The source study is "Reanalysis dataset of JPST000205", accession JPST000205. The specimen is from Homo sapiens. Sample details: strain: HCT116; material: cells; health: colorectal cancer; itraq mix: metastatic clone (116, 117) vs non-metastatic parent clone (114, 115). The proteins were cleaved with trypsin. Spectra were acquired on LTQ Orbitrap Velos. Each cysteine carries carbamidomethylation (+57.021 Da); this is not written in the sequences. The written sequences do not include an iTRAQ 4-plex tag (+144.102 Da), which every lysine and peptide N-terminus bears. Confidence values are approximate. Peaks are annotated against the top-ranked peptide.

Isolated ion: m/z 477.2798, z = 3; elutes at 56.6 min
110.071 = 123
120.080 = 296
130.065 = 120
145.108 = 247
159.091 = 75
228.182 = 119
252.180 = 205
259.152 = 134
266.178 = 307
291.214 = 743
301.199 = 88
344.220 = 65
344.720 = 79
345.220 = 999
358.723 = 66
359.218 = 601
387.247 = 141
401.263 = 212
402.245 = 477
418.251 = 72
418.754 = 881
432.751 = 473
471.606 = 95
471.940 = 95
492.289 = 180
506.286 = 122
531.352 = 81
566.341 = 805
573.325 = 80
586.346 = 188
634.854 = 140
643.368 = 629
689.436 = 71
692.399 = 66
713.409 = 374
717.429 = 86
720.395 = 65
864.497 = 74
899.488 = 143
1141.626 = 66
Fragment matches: 566.341 is y3, 291.214 is y1, 359.218 is b3++, 402.245 is y2-NH3, 432.751 is b4++, 713.409 is y4, 266.178 is b2++, 120.080 is Imm-F, 145.108 is intact tag, 401.263 is y2-H2O, 586.346 is y6++, 899.488 is y5, 259.152 is b1, 506.286 is b5++, 471.940 is p-NH3+++ isotope, 471.606 is p-NH3+++, 717.429 is b3, 531.352 is b2, 159.091 is Imm-W, 864.497 is b4, 689.436 is a3
Interpretation: NKWFFQK
Confidence: 99%
Close rivals: none
Mods: only the fixed ones
Calculated mass: 1428.8243 Da
Bond coverage: 6 of 6
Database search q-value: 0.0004
Protein: Large ribosomal subunit protein eL27 (RPL27, P61353)
Location: 127-133
Order not fixed by the main ion series: none